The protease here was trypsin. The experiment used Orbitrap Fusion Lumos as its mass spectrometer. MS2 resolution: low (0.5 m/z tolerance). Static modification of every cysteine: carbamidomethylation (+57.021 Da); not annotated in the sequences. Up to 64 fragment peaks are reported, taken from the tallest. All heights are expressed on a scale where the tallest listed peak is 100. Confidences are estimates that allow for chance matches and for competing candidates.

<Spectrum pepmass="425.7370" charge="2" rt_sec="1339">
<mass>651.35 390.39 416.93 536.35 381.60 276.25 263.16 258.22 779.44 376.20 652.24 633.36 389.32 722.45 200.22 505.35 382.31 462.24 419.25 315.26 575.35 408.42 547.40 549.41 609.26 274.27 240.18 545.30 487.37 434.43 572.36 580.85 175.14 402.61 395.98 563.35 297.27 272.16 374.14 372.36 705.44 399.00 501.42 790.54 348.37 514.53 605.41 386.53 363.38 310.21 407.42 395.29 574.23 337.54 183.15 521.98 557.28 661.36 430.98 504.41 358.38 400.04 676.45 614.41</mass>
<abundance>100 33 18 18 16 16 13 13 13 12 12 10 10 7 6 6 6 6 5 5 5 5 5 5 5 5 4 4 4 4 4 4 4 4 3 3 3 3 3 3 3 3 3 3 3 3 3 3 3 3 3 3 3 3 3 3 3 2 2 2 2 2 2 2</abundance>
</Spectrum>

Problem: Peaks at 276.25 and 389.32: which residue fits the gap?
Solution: With a residue mass of 113.08, leucine or isoleucine (L/I) matches the gap of 113.07.

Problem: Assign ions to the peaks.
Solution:
276.25,y2+
389.32,y3+
536.35,y4+
651.35,y5+
779.44,y6+
390.39,y6++
200.22,b2+
315.26,b3+
462.24,b4+
575.35,b5+
258.22,y2-H2O+
633.36,y5-H2O+
183.15,b2-NH3+
297.27,b3-H2O+
557.28,b5-H2O+
416.93,parent-H2O++
652.24,y5+ isotope

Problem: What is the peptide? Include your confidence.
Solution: AKDFIEK (99%)

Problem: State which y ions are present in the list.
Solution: y2, y3, y4, y5 and y6.

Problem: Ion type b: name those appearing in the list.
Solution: b2, b3, b4 and b5.

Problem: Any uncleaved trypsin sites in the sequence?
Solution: 1 missed: after K2.

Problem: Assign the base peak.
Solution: The ion at m/z 651.35 is y5+, corresponding to the last 5 residues (DFIEK), charge 1+.